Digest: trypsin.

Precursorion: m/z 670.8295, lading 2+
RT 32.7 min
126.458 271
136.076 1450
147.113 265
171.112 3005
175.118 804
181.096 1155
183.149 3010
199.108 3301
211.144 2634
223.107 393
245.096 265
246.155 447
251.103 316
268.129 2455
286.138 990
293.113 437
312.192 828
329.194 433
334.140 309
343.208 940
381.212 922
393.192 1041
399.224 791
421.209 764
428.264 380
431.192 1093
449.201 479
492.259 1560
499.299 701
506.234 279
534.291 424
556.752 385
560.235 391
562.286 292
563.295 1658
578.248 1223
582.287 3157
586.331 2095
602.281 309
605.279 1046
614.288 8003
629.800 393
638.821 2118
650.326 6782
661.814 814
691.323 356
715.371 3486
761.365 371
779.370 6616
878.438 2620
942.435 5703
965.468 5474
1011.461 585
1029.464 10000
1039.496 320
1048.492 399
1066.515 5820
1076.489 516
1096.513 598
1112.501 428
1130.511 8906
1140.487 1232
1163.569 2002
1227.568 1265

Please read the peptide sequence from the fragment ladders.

The 2+ precursor at m/z 670.8295 corresponds to a neutral mass of 1339.644 Da.

The y series goes from the C-terminus, and its starting value is water plus a proton (19.018):
y1 175.118: +156.100 = R
y2 246.155: +71.037 = A
y3 393.192: +147.037 = M(+15.99)
y4 492.259: +99.067 = V
y5 563.295: +71.036 = A
y6 650.326: +87.031 = S
y7 779.370: +129.044 = E
y8 942.435: +163.065 = Y
y9 1029.464: +87.029 = S
y10 1130.511: +101.047 = T
y11 1227.568: +97.057 = P
Between the last y ion and the whole peptide (MH+): 113.08 = L/I

The b ladder begins at 1.007 (a proton) and is read from the N-terminus:
b2 211.144: +210.137 = a gap that fits L/I + P (order open)
b3 312.192: +101.048 = T
b4 399.224: +87.032 = S
b5 562.286: +163.062 = Y
b6 691.323: +129.037 = E

Record: peptide IPTSYESAVM(ox)AR, matched; mass 1339.644 Da, calculated. Caveat: nothing in these steps tells L from I.

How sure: 99%
Assigned peaks: 136.076 immonium Y | 171.112 int(AV) | 175.118 y1 | 181.096 int(PT-H2O) | 183.149 a2 | 199.108 int(PT) | 211.144 b2 | 223.107 int(SY-CO) | 246.155 y2 | 251.103 int(SY) | 268.129 int(PTS-H2O) | 286.138 int(PTS) | 293.113 int(YE) | 312.192 b3 | 329.194 y3-CH4SO | 381.212 b4-H2O | 393.192 y3 | 399.224 b4 | 428.264 y4-CH4SO | 449.201 int(PTSY) | 492.259 y4 | 499.299 y5-CH4SO | 506.234 y9-H2O²⁺ | 534.291 a5 | 556.752 y10-H2O²⁺ | 562.286 b5 | 563.295 y5 | 578.248 int(PTSYE) | 582.287 y11-CH4SO²⁺ | 586.331 y6-CH4SO | 605.279 y11-H2O²⁺ | 614.288 y11²⁺ | 650.326 y6 | 691.323 b6 | 715.371 y7-CH4SO | 761.365 y7-H2O | 779.370 y7 | 878.438 y8-CH4SO | 942.435 y8 | 965.468 y9-CH4SO | 1011.461 y9-H2O | 1029.464 y9 | 1066.515 y10-CH4SO | 1112.501 y10-H2O | 1130.511 y10 | 1163.569 y11-CH4SO | 1227.568 y11